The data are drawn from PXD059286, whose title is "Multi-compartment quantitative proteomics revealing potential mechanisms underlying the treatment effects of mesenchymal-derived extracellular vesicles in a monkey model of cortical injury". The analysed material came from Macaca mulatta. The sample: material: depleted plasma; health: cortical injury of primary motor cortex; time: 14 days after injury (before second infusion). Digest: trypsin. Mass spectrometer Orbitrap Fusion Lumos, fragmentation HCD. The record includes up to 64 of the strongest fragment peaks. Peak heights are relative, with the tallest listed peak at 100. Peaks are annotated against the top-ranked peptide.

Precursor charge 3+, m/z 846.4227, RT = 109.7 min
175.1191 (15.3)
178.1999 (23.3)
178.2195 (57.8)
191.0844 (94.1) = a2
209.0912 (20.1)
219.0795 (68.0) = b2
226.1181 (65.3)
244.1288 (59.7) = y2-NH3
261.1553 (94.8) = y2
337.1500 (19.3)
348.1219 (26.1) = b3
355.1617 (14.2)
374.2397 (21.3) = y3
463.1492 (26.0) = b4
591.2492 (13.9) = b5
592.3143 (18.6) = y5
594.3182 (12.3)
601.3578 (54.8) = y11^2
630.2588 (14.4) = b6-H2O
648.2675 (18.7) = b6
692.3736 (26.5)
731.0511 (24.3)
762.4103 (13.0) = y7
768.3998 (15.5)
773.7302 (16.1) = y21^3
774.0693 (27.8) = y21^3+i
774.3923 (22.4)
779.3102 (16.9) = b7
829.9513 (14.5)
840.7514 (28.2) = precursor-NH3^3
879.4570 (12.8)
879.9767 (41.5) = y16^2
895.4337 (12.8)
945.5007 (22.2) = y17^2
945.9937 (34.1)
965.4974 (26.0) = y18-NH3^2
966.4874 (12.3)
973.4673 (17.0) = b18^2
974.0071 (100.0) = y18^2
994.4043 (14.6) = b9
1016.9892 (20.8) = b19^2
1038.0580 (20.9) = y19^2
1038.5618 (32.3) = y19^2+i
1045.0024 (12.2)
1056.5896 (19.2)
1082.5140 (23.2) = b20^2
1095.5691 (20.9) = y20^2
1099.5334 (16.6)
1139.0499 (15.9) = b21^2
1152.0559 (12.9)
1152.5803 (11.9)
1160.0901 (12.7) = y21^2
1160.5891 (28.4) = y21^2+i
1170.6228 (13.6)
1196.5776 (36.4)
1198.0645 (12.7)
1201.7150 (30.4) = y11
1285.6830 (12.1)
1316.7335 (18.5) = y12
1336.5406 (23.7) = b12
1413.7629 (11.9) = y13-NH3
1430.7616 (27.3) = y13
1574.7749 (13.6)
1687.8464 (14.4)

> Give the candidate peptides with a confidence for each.
  SMEDKGMTNINDGLLRGISMLNK - 99%